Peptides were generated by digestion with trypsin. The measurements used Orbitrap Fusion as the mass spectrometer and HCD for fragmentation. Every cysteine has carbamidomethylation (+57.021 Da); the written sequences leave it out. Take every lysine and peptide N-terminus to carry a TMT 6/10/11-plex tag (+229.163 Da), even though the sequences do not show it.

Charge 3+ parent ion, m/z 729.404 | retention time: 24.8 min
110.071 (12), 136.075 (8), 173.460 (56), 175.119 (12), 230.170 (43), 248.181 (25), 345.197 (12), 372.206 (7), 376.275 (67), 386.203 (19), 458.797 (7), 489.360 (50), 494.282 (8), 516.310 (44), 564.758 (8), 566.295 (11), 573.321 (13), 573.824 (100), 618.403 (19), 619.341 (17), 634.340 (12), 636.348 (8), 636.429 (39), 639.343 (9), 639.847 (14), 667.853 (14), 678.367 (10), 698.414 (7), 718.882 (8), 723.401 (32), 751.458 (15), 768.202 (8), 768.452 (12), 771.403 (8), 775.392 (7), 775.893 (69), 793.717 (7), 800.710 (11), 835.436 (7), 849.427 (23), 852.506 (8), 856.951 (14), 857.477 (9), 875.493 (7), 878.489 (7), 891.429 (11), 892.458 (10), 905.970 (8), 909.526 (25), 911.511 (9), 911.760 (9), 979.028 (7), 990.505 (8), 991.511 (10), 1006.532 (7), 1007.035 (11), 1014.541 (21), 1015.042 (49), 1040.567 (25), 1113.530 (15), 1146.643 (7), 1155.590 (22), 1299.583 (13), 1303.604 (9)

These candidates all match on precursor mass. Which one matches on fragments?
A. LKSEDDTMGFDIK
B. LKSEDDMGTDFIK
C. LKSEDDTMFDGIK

Option B.

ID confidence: 0.99
Fragment matches: [(573.824, "b6++"), (775.893, "b10++"), (376.275, "y1"), (489.360, "y2"), (516.310, "b5++"), (230.170, "intact tag"), (636.429, "y3"), (723.401, "prec-H2O+++"), (909.526, "y6"), (1040.567, "y7"), (849.427, "b11++"), (1155.590, "y8"), (751.458, "y4"), (667.853, "b8++"), (639.847, "b7++ iso1"), (639.343, "b7++"), (852.506, "y5"), (905.970, "b12++"), (458.797, "b4++"), (1146.643, "b6")]